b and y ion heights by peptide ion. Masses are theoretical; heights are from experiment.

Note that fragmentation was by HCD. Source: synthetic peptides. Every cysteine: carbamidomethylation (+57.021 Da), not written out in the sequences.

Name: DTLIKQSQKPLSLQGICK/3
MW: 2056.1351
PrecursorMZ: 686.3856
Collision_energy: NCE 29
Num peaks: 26
147.113 19 y1
217.082 23 b2
307.143 42 y2
330.166 47 b3
420.228 5 y3
443.250 17 b4
477.249 18 y4
508.284 43 y9(2+)
570.325 6 b10(2+)
571.345 5 b5
572.331 8 y10(2+)
605.308 15 y5
679.877 9 y12(2+)
699.404 15 b6
718.392 14 y6
743.906 15 y13(2+)
786.436 11 b7
805.424 48 y7
807.953 49 y14(2+)
864.495 31 y15(2+)
914.494 19 b8
918.508 16 y8
921.037 12 y16(2+)
1015.560 100 y9
1042.589 15 b9
1143.655 4 y10

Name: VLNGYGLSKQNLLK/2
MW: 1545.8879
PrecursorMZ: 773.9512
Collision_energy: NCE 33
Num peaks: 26
147.113 49 y1
213.160 60 b2
260.197 42 y2
327.203 16 b3
373.281 9 y3
384.224 29 b4
487.324 19 y4
500.811 12 y9(2+)
582.343 16 y10(2+)
587.814 7 b11(2+)
604.309 3 b6
610.854 31 y11(2+)
615.382 21 y5
644.356 8 b12(2+)
667.875 86 y12(2+)
724.417 42 y13(2+)
743.477 19 y6
830.509 56 y7
1000.615 100 y9
1060.579 5 b10
1163.678 20 y10
1174.621 8 b11
1220.700 35 y11
1287.706 9 b12
1334.743 38 y12
1400.790 2 b13

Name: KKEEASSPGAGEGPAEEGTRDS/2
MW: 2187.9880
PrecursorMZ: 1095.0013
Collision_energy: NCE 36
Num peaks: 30
257.197 34 b2
377.178 8 y3
386.240 23 b3
478.226 4 y4
515.282 23 b4
535.247 42 y5
586.320 44 b5
664.290 31 y6
673.352 40 b6
715.313 14 y15(2+)
760.384 100 b7
793.332 12 y7
857.436 4 b8
864.369 3 y8
914.458 8 b9
961.422 17 y9
984.966 7 b20(2+)
985.495 30 b10
1018.444 58 y10
1030.954 28 y21(2+)
1042.480 34 b21(2+)
1147.486 6 y11
1171.559 15 b12
1204.508 27 y12
1228.580 5 b13
1275.545 7 y13
1332.566 7 y14
1429.619 62 y15
1516.651 11 y16
1603.683 7 y17